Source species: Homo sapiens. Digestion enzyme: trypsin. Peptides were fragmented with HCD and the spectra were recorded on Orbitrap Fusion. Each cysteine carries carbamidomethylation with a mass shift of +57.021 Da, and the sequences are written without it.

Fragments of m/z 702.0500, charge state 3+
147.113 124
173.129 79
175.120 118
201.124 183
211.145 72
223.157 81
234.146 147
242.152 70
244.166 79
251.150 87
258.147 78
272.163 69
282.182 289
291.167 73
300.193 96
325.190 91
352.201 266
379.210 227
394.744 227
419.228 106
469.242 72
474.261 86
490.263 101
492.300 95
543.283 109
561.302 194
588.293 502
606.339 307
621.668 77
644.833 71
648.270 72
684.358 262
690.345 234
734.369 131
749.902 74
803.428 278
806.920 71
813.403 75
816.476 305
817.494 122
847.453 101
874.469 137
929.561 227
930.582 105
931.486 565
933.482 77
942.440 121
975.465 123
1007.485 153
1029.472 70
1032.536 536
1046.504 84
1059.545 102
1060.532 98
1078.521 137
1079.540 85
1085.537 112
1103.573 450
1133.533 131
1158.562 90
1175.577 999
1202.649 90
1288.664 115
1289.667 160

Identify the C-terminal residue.
Lysine, i.e. K.

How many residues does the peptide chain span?
The peptide is 18 residues long.

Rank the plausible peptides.
LQHINPLLPACLNKEESK (99%)

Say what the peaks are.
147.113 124 y1
173.129 79 ?
175.120 118 ?
201.124 183 ?
211.145 72 ?
223.157 81 ?
234.146 147 y2
242.152 70 b2
244.166 79 ?
251.150 87 ?
258.147 78 ?
272.163 69 ?
282.182 289 int LPA
291.167 73 ?
300.193 96 ?
325.190 91 int INP
352.201 266 b6^2+
379.210 227 b3
394.744 227 ?
419.228 106 ?
469.242 72 ?
474.261 86 ?
490.263 101 ?
492.300 95 b4
543.283 109 ?
561.302 194 ?
588.293 502 y10^2+
606.339 307 b5
621.668 77 y16^3+
644.833 71 y11^2+
648.270 72 ?
684.358 262 int PACLNK
690.345 234 ?
734.369 131 y6
749.902 74 y13^2+
803.428 278 ?
806.920 71 y14^2+
813.403 75 ?
816.476 305 b7
817.494 122 ?
847.453 101 y7
874.469 137 ?
929.561 227 b8
930.582 105 ?
931.486 565 ?
933.482 77 ?
942.440 121 ?
975.465 123 ?
1007.485 153 y8
1029.472 70 ?
1032.536 536 ?
1046.504 84 ?
1059.545 102 ?
1060.532 98 ?
1078.521 137 y9
1079.540 85 ?
1085.537 112 ?
1103.573 450 ?
1133.533 131 ?
1158.562 90 y10-NH3
1175.577 999 y10
1202.649 90 ?
1288.664 115 y11
1289.667 160 ?
Probably co-isolated: ISVATGALEAAQGSK, charge 2, m/z 701.88; its peaks: b2 201.124, y3 291.167, b3 300.193, y4 419.228, y5 490.263, y6 561.302, y7 690.345, y8 803.428, y9 874.469, y10 931.486, y11 1032.536, y12 1103.573, y13 1202.649, y14 1289.667